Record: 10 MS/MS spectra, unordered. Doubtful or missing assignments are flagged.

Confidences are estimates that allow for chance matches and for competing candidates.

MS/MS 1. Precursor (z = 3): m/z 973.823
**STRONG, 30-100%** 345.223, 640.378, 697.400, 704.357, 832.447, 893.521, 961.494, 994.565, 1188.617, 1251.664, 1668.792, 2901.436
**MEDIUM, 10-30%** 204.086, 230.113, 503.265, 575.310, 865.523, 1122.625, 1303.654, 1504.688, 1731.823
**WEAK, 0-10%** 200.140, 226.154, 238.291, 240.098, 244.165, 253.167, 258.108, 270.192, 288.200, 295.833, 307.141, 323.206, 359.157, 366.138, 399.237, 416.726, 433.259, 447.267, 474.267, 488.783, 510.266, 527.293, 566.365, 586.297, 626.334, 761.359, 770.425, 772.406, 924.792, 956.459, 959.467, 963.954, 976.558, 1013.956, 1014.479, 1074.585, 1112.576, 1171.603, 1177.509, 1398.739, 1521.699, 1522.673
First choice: LREQLGPVTQEFW(diox)DNLEKETEGLR, 90%
Ion assignments: 288.200 y2+ +LR | 345.223 y3+ +G | 474.267 y4+ +E | 575.310 y5+ +T | 704.357 y6+ +E | 832.447 y7+ +K | 416.726 y7++ | 961.494 y8+ +E | 1074.585 y9+ +L | 1188.617 y10+ +N | 1303.654 y11+ +D | 1521.699 y12+ +W(diox) | 761.359 y12++ | 1668.792 y13+ +F | 1013.956 y16++ +TQE | 270.192 b2+ +LR | 399.237 b3+ +E | 527.293 b4+ +Q | 640.378 b5+ +L | 697.400 b6+ +G | 893.521 b8+ +PV | 447.267 b8++ | 994.565 b9+ +T | 1122.625 b10+ +Q | 1251.664 b11+ +E | 626.334 b11++ | 1398.739 b12+ +F | 1731.823 b14+ +W(diox)D | 1171.603 y10-NH3+ | 586.297 y10-NH3++ | 1504.688 y12-NH3+ | 253.167 b2-NH3+ | 510.266 b4-NH3+ | 976.558 b9-H2O+ | 488.783 b9-H2O++ | 865.523 a8+ | 230.113 internal-TQ | 240.098 internal-EQ-H2O | 258.108 internal-EQ | 359.157 internal-TQE

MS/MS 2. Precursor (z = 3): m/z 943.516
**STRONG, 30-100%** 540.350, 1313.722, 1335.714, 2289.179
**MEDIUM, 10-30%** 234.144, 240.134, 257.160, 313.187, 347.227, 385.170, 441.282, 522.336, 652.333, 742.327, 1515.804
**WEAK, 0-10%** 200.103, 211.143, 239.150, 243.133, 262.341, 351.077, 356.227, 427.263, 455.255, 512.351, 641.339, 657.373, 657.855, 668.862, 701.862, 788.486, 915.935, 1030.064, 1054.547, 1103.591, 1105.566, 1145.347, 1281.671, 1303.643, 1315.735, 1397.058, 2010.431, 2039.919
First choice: LAQKVPTADLEDVLPLAEDITNILSK, carrying a sodium ion in place of a proton (+21.982 Da) at an undetermined site, 40%
Ion assignments: 234.144 y2+ +SK | 347.227 y3+ +L | 788.486 y7+ | 1103.591 y10+ +AED | 1313.722 y12+ +PL | 657.373 y12++ | 2289.179 y21+ | 313.187 b3+ +LAQ | 441.282 b4+ +K | 540.350 b5+ +V | 1303.643 b12+ | 652.333 b12++ | 701.862 b13++ +V | 1515.804 b14+ +L | 522.336 b5-H2O+ | 512.351 a5+ | 200.103 internal-AQ | 211.143 internal-LP | 243.133 internal-LE | 257.160 internal-QK | 356.227 internal-QKV | 427.263 internal-AQKV

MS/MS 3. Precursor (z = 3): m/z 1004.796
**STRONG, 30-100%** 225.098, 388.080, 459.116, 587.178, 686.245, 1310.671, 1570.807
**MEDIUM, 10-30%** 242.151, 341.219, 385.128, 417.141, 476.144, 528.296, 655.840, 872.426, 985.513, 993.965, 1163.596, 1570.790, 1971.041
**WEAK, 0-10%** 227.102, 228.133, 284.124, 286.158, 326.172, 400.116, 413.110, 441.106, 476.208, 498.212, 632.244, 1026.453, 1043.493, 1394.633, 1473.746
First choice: C(pyrocam)DEAQVLQVWDDPYPEVLSQEPFHK, 70%
Ion assignments: 528.296 y4+ | 872.426 y7+ +SQE | 985.513 y8+ +L | 1310.671 y11+ +PEV | 655.840 y11++ | 1473.746 y12+ +Y | 1570.790 y13+ +P | 993.965 y16++ +WDD | 1043.493 y17++ +V | 388.080 b3+ +C(pyrocam)DE | 459.116 b4+ +A | 587.178 b5+ +Q | 686.245 b6+ +V | 1026.453 b9+ +LQV | 441.106 b4-H2O+ | 227.102 internal-PE | 228.133 internal-QV | 242.151 internal-LQ | 326.172 internal-PEV | 341.219 internal-QVL | 417.141 internal-WDD

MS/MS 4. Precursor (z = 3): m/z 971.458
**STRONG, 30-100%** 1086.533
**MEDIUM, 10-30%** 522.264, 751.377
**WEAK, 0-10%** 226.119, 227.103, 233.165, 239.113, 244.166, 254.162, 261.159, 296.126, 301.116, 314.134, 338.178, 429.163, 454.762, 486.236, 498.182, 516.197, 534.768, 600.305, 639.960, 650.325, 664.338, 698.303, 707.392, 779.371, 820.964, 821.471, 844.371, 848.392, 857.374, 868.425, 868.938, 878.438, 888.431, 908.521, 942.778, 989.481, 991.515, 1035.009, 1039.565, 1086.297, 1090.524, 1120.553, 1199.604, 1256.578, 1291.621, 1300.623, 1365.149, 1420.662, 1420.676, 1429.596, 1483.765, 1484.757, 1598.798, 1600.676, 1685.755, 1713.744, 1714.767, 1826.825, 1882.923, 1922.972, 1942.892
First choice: SPESDSIQWFHN(deam)GNLIPTHTQPSYR, 95%
Ion assignments: 338.178 y2+ +YR | 522.264 y4+ +PS | 650.325 y5+ +Q | 751.377 y6+ +T | 888.431 y7+ +H | 989.481 y8+ +T | 1086.533 y9+ +P | 1199.604 y10+ +I | 600.305 y10++ | 1483.765 y13+ +GNL | 1598.798 y14+ +N(deam) | 868.425 y15++ +H | 1882.923 y16+ +F | 1035.009 y17++ +W | 314.134 b3+ +SPE | 516.197 b5+ +SD | 844.371 b8+ +SIQ | 1429.596 b12+ | 1600.676 b14+ +GN | 1713.744 b15+ +L | 857.374 b15++ | 1826.825 b16+ +I | 486.236 y8-H2O++ | 534.768 y9-H2O++ | 1090.524 y18-NH3++ | 1291.621 y22-NH3++ | 296.126 b3-H2O+ | 498.182 b5-H2O+ | 698.303 b7-H2O+ | 1685.755 a15+ | 226.119 internal-QP | 227.103 internal-PE | 239.113 internal-TH | 429.163 internal-PESD | 1484.757 y13+ isotope

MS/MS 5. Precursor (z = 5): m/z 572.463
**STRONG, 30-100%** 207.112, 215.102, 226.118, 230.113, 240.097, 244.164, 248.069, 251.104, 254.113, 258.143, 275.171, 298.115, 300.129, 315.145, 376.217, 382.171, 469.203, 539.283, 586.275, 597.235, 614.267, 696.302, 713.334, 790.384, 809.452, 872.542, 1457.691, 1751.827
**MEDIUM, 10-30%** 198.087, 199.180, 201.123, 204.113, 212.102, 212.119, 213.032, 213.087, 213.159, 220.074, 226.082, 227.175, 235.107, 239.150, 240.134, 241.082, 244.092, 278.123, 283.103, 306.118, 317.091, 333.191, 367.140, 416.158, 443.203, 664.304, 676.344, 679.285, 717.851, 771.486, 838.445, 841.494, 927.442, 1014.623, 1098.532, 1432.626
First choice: WQQGNVFSC(cam)SVMH(cam)EALHNHYTQK, 50% or WQQGNVFSC(cam)SVMHE(cam)ALHNHYTQK, 20%
The peaks do not settle the modification site.
Ion assignments, assuming the first: 275.171 y2+ +QK | 376.217 y3+ +T | 539.283 y4+ +Y | 676.344 y5+ +H | 226.118 y5+++ | 790.384 y6+ +N | 927.442 y7+ +H | 717.851 y11++ | 1751.827 y14+ +SVM | 315.145 b2+ +WQ | 443.203 b3+ +Q | 614.267 b5+ +GN | 713.334 b6+ +V | 258.143 y2-NH3+ | 298.115 b2-NH3+ | 586.275 a5+ | 300.129 internal-QGN

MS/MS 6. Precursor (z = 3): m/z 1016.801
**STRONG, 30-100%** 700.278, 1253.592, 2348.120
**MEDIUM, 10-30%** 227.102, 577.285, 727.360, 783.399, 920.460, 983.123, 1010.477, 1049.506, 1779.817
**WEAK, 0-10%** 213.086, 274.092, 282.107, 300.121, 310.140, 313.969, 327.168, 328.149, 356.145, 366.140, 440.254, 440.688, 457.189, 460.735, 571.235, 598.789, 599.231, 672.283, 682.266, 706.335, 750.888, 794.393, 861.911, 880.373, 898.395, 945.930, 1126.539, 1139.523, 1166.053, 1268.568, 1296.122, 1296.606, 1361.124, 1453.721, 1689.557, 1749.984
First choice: TPEENEPTQLEGGPDSLGFETLENC(cam)RK as its M+1 isotope, 99%
Ion assignments: 577.285 y4+ | 706.335 y5+ +E | 920.460 y7+ +TL | 460.735 y7++ | 1049.506 y8+ +E | 598.789 y9++ +F | 1253.592 y10+ +G | 1453.721 y12+ +SL | 727.360 y12++ | 861.911 y15++ +GPD | 1779.817 y16+ +G | 2348.120 y21+ | 1296.122 y23++ +NE | 328.149 b3+ +TPE | 457.189 b4+ +E | 571.235 b5+ +N | 700.278 b6+ +E | 898.395 b8+ +PT | 1139.523 b10+ +QL | 1268.568 b11+ +E | 945.930 y17-H2O++ | 1166.053 y21-NH3++ | 310.140 b3-H2O+ | 682.266 b6-H2O+ | 880.373 b8-H2O+ | 672.283 a6+ | 1010.477 prec-H2O+++ | 213.086 internal-PD | 227.102 internal-PE | 282.107 internal-PDS-H2O | 300.121 internal-PDS | 327.168 internal-PTQ | 356.145 internal-PEE | 440.254 internal-PTQL | 599.231 internal-PEENE

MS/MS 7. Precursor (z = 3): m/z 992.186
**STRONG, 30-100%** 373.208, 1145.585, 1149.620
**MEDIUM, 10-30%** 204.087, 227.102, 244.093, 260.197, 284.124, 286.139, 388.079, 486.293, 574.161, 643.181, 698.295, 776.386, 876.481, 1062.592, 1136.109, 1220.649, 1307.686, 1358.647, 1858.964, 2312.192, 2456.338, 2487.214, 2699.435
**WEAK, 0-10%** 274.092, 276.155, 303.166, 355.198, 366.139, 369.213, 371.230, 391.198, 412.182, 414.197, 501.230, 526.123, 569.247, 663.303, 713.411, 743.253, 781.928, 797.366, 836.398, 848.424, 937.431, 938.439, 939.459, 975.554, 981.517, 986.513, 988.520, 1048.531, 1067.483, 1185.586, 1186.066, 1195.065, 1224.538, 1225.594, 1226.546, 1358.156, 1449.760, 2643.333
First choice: unidentified

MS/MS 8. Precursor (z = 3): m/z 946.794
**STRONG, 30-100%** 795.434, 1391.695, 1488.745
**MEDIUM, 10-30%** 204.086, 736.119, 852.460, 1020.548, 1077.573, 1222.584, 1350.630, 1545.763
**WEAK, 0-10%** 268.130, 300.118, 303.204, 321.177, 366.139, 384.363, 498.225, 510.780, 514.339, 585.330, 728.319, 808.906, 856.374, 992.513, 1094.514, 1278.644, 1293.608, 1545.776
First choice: GAP(ox)GEKGEGGPP(ox)GVAGPP(ox)GGSGPAGPP(ox)GPQGVK, 35%
Ion assignments: 303.204 y3+ +GVK | 585.330 y6+ +GPQ | 795.434 y8+ +PP(ox) | 852.460 y9+ +G | 1020.548 y11+ +PA | 510.780 y11++ | 1077.573 y12+ +G | 1278.644 y15+ +GGS | 1391.695 y16+ +P(ox) | 1488.745 y17+ +P | 1545.763 y18+ +G | 808.906 y19++ +A | 856.374 b10+ | 1222.584 b14+ | 1293.608 b15+ +A | 1350.630 b16+ +G | 268.130 internal-GPP(ox) | 300.118 internal-P(ox)GE

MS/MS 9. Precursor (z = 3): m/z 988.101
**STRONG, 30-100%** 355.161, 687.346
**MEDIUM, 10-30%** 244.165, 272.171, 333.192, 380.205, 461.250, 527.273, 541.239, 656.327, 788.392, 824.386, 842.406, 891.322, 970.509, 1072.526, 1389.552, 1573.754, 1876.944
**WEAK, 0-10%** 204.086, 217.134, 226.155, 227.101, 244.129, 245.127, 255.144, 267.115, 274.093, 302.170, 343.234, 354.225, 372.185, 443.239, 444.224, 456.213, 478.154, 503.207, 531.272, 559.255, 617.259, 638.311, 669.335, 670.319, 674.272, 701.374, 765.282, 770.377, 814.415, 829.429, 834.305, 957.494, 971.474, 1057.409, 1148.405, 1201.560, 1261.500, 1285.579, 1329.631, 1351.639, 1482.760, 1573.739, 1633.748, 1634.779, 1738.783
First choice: C(pyrocam)PPGAHAC(cam)GPC(cam)LQPFQEDQQGLC(cam)VPR, 65%
Ion assignments: 272.171 y2+ +PR | 531.272 y4+ +C(cam)V | 701.374 y6+ +GL | 829.429 y7+ +Q | 957.494 y8+ +Q | 1072.526 y9+ +D | 1201.560 y10+ +E | 1329.631 y11+ +Q | 1573.739 y13+ +PF | 674.272 b7+ | 834.305 b8+ +C(cam) | 891.322 b9+ +G | 1148.405 b11+ +PC(cam) | 1261.500 b12+ +L | 1389.552 b13+ +Q | 255.144 y2-NH3+ | 842.406 y14-H2O++ | 617.259 internal-PFQED

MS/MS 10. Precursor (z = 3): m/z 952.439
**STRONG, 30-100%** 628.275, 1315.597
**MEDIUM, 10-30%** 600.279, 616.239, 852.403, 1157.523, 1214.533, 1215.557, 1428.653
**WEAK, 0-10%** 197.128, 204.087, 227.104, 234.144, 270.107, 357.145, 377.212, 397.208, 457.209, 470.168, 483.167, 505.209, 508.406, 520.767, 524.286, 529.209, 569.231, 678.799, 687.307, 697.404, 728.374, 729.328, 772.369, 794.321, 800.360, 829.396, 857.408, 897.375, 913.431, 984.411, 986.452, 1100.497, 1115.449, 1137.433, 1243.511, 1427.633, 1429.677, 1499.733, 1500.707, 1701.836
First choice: M(ox)GPSSAVPGD(-h2o)SMQLAITGGNEEGFFTTR, 60% or M(ox)GPS(-h2o)SAVPGDSMQLAITGGNEEGFFTTR, 10% or M(ox)GPSS(-h2o)AVPGDSMQLAITGGNEEGFFTTR, 10%
The peaks do not settle the modification site.
Ion assignments, assuming the first: 377.212 y3+ +TTR | 524.286 y4+ +F | 728.374 y6+ +GF | 857.408 y7+ +E | 986.452 y8+ +E | 1100.497 y9+ +N | 1157.523 y10+ +G | 1214.533 y11+ +G | 1315.597 y12+ +T | 1428.653 y13+ +I | 1499.733 y14+ +A | 800.360 b9+ | 897.375 b10+ +D(-h2o) | 984.411 b11+ +S | 1115.449 b12+ +M | 1243.511 b13+ +Q | 1427.633 b15+ +LA | 529.209 b6-H2O+ | 628.275 b7-H2O+ | 772.369 a9+ | 197.128 internal-VP | 470.168 internal-PGD(-h2o)SM

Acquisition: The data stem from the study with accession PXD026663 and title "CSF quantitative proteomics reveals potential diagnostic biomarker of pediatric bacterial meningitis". Species of origin: Homo sapiens. The peptides come from proteins digested with trypsin. The instrument was Q Exactive. Fragment m/z values are singly charged equivalents where a charge could be assigned, and as recorded otherwise.